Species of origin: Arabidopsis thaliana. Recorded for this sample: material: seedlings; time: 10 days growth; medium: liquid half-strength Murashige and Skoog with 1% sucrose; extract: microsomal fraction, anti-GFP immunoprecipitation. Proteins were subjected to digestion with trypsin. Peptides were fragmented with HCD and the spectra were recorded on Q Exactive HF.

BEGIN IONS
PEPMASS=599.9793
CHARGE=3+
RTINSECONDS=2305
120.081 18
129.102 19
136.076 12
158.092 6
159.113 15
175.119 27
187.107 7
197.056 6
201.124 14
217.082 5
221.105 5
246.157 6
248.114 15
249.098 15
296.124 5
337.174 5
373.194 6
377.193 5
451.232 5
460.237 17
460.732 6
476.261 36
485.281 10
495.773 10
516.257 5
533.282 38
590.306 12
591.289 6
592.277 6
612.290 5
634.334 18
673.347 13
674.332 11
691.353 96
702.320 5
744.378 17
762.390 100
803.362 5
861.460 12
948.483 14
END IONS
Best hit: QHKVDIESVAGTGPFGR
Confidence: high
PTMs: none; Calculated mass: 1796.9169 Da; Precursor error: -0.5 ppm; Matched intensity: 81%; Bond coverage: 8 of 16; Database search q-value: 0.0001; Measured neutral mass: 1796.916 Da; Order not shown by the fragments: Q1-E7, P14-G16
Explained peaks: imm. F at 120.081, y1-NH3 at 158.092, int(SV-CO) at 159.113, y1 at 175.119, int(SV) at 187.107, int(ES) at 217.082, b2-H2O at 248.114, b2-NH3 at 249.098, y7-H2O 2+ at 337.174, b3-NH3 at 377.193, b8-H2O 2+ at 460.237, b8-NH3 2+ at 460.732, y4 at 476.261, y5-NH3 at 516.257, y5 at 533.282, b5-H2O at 590.306, b5-NH3 at 591.289, y6 at 634.334, y7-H2O at 673.347, y7-NH3 at 674.332, y7 at 691.353, y8-H2O at 744.378, y8 at 762.390, y9 at 861.460, y10 at 948.483